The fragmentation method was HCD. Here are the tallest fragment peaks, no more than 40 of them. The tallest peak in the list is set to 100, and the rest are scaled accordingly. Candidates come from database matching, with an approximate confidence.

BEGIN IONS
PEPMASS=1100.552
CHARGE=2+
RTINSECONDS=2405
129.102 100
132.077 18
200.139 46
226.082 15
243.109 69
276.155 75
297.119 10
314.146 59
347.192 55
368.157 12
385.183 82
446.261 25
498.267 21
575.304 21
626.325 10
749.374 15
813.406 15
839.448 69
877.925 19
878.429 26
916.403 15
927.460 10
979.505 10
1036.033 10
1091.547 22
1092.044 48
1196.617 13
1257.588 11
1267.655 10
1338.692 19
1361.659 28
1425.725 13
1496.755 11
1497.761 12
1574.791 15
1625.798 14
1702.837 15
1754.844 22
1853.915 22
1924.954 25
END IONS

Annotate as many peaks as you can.
y2	276.16
y3	347.19
y4	446.26
y5	575.30
y13	1361.66
y15	1574.79
y16	1702.84
y19²⁺	979.51
b2	243.11
b3	314.15
b4	385.18
b5	498.27
b6	626.33
b8	839.45
b11	1196.62
b12	1267.66
b13	1338.69
b14	1425.73
b15	1496.76
b16	1625.80
b16²⁺	813.41
b17	1754.84
b17²⁺	877.93
b18	1853.92
b18²⁺	927.46
b19	1924.95
b2-NH3	226.08
b3-NH3	297.12
b4-NH3	368.16
prec-H2O²⁺	1091.55
prec-NH3²⁺	1092.04
int. AK	200.14
b17²⁺ M+1	878.43
b15 M+1	1497.76

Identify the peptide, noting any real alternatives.
NQAAIQGRPPYAASAEEVAKE
Probability: 99%

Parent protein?
Constitutive coactivator of PPAR-gamma-like protein 1 (FAM120A, Q9NZB2), residues 1010 to 1030.

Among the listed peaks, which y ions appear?
y2, y3, y4, y5, y13, y15, y16 and y19.

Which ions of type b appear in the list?
b2, b3, b4, b5, b6, b8, b11, b12, b13, b14, b15, b16, b17, b18 and b19.